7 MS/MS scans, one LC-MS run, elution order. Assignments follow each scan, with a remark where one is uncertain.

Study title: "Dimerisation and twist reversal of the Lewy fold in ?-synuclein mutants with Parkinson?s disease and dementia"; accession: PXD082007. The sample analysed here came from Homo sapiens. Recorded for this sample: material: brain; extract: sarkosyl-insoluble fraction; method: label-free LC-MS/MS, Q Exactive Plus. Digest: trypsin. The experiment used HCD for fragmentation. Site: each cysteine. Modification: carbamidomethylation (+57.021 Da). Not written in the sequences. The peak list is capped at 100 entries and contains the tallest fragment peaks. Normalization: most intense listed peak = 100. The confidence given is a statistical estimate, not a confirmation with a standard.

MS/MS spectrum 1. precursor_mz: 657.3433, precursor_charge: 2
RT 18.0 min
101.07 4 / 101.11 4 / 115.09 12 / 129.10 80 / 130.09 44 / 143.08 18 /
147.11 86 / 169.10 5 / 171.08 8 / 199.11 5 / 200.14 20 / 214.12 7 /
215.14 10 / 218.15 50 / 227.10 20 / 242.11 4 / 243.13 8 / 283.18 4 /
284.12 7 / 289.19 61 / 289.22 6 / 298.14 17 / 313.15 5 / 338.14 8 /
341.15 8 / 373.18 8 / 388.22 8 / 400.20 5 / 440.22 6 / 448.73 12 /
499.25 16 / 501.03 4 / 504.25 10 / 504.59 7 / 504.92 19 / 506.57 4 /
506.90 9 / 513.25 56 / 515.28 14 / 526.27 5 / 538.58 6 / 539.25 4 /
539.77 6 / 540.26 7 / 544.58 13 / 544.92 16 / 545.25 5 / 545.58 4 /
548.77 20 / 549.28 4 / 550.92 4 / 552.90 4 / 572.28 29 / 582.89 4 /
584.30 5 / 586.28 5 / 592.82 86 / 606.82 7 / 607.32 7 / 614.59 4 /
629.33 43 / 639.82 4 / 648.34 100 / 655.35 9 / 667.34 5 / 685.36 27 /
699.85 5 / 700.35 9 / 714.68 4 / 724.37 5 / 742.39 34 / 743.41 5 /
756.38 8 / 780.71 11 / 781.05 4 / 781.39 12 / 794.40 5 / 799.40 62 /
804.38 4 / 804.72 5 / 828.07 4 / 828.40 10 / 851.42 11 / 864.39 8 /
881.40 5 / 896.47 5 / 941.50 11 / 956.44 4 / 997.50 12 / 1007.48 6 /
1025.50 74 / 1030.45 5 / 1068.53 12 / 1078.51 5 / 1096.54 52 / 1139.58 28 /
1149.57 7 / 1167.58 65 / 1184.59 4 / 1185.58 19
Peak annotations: 147.11 is y1 | 218.15 is y2 | 289.19 is y3 | 1025.50 is b11 | 513.25 is b11²⁺ | 1096.54 is b12 | 548.77 is b12²⁺ | 1167.58 is b13 | 129.10 is y1-H2O | 130.09 is y1-NH3 | 200.14 is y2-H2O | 313.15 is b4-H2O | 504.25 is b11-H2O²⁺ | 539.77 is b12-H2O²⁺ | 540.26 is b12-NH3²⁺ | 1149.57 is b13-H2O | 997.50 is a11 | 1139.58 is a13 | 648.34 is parent-H2O²⁺ | 115.09 is internal AA-CO | 143.08 is internal AA | 169.10 is internal AP | 341.15 is internal PDGA | 101.11 is Imm-K
Peptide: SGSVRTAPPDGAAK
Assignment confidence: 0.25
Runners-up: SGSVRTAPPGDAAK (0.10); something else (0.65)

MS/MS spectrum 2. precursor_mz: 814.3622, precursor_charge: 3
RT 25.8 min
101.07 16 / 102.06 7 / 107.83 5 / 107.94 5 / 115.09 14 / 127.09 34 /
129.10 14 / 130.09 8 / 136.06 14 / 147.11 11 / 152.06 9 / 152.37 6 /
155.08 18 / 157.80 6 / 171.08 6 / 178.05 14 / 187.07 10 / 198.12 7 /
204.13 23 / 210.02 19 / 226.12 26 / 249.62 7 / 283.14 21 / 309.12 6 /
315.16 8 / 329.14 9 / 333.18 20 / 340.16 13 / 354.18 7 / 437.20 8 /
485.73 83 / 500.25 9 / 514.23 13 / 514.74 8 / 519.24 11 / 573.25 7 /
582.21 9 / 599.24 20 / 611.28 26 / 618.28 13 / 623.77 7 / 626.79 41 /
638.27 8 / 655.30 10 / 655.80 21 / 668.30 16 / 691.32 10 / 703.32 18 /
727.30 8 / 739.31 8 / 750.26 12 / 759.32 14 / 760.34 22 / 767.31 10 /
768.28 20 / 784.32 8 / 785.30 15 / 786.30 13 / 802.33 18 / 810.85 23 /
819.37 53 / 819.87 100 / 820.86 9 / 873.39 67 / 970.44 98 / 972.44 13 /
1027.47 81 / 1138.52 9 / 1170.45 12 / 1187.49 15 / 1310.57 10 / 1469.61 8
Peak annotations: none made
Peptide: no peptide assigned

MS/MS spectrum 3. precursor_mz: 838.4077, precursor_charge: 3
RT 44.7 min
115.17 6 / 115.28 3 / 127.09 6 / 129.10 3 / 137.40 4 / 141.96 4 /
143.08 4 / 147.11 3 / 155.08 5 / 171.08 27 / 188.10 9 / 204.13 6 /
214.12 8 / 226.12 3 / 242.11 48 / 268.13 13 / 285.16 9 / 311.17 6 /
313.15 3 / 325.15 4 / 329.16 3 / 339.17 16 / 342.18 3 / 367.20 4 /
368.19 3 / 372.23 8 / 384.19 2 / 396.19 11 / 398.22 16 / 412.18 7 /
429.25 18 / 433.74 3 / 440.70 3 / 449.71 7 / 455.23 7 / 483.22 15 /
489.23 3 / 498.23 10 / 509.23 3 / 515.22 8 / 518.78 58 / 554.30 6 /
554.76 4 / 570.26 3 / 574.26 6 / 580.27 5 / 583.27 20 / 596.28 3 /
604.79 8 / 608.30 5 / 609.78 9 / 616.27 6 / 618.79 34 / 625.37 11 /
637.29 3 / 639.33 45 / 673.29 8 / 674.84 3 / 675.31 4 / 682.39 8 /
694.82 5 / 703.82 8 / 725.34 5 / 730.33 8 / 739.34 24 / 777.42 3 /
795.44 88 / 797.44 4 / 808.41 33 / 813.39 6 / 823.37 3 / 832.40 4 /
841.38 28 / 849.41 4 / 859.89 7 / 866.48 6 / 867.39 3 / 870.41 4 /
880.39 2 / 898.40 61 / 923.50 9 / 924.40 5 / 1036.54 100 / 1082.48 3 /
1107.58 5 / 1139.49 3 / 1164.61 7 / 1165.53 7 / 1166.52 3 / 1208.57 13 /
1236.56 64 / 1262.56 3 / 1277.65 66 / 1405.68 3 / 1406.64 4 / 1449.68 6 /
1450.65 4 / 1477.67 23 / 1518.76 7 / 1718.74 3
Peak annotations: none made
Peptide: not identified

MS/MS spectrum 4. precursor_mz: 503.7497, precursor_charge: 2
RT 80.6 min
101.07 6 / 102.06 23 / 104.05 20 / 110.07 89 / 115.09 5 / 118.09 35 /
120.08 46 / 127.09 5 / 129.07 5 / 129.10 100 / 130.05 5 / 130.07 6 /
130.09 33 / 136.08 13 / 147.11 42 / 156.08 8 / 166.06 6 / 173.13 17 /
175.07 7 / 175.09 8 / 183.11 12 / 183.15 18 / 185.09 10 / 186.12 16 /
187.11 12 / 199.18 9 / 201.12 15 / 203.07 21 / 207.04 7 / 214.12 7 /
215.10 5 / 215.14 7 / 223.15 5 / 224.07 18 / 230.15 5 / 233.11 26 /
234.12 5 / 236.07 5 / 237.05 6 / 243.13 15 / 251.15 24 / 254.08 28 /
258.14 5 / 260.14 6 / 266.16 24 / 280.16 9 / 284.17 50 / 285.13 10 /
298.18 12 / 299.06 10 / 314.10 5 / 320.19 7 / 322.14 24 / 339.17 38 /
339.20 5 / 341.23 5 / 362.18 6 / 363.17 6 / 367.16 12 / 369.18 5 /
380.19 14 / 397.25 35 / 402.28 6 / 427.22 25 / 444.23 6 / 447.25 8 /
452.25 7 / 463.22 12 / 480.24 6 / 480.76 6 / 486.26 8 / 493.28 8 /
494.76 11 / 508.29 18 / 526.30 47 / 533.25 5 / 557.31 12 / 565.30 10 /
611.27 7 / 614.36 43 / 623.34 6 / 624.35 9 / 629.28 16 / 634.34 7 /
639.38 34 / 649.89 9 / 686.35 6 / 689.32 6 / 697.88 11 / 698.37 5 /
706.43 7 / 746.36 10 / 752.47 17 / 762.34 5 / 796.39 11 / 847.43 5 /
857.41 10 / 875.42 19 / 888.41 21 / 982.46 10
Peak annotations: 147.11 is y1 | 284.17 is y2 | 243.13 is b2 | 380.19 is b3 | 493.28 is b4 | 129.10 is y1-H2O | 130.09 is y1-NH3 | 266.16 is y2-H2O | 746.36 is y6-H2O | 362.18 is b3-H2O | 102.06 is a1 | 215.14 is a2 | 110.07 is Imm-H
Peptide: ELHLDDHK
Assignment confidence: 0.70
Runners-up: something else (0.30)

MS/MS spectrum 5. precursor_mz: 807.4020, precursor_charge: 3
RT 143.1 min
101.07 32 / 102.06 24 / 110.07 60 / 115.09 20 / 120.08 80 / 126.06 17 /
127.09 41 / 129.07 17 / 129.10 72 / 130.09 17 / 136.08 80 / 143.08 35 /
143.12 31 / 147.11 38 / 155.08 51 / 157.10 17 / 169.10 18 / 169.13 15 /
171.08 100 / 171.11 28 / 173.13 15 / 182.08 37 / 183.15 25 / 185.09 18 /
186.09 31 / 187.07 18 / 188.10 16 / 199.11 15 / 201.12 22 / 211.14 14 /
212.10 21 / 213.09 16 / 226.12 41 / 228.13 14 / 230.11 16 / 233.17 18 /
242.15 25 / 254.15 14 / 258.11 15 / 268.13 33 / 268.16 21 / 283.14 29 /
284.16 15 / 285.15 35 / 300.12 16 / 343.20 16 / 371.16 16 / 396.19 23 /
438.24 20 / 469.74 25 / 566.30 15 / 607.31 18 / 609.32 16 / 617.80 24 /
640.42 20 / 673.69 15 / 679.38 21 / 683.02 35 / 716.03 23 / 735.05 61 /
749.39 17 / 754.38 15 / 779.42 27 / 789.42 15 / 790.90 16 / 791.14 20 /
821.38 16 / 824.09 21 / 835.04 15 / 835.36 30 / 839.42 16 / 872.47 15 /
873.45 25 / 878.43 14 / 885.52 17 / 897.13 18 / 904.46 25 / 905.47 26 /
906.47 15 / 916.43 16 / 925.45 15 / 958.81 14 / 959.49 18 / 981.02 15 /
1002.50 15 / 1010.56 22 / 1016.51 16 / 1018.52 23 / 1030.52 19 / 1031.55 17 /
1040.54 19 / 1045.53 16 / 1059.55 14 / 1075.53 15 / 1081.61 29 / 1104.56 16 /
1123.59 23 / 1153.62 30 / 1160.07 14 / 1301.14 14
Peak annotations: none made
Peptide: not identified

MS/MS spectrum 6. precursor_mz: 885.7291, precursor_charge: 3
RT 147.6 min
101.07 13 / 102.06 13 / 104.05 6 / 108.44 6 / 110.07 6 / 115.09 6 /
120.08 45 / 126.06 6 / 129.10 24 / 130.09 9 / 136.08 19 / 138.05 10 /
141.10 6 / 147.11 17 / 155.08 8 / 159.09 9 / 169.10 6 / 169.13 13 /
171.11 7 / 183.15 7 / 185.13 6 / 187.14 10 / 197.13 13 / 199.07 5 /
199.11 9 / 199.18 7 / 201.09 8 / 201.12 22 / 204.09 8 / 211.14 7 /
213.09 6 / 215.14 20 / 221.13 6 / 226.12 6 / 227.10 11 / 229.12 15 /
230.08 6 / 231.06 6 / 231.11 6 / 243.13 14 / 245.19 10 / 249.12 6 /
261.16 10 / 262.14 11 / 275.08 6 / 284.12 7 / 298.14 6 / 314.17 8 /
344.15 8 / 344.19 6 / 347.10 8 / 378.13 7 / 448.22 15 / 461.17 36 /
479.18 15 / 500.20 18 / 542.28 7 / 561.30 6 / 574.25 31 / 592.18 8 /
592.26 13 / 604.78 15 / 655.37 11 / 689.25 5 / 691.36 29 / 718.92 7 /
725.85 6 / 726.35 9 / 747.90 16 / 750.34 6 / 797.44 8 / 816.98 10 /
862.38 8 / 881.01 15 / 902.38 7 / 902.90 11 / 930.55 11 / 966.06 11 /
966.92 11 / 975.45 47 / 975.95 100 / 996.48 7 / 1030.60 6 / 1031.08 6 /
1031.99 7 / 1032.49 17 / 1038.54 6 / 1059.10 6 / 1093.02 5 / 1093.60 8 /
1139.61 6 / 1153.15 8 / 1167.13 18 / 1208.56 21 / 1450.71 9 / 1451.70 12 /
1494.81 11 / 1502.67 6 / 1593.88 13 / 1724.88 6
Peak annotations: none made
Peptide: no confident match

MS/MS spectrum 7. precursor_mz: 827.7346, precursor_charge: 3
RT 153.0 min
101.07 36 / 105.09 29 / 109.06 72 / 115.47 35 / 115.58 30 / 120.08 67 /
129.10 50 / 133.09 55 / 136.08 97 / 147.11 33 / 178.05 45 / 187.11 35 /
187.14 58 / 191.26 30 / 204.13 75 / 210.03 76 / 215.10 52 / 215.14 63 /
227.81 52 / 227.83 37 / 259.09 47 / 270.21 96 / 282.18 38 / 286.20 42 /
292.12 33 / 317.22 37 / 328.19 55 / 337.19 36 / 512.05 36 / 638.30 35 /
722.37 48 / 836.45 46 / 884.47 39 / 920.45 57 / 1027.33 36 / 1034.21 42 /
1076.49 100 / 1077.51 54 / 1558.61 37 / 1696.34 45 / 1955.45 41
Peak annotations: none made
Peptide: no peptide assigned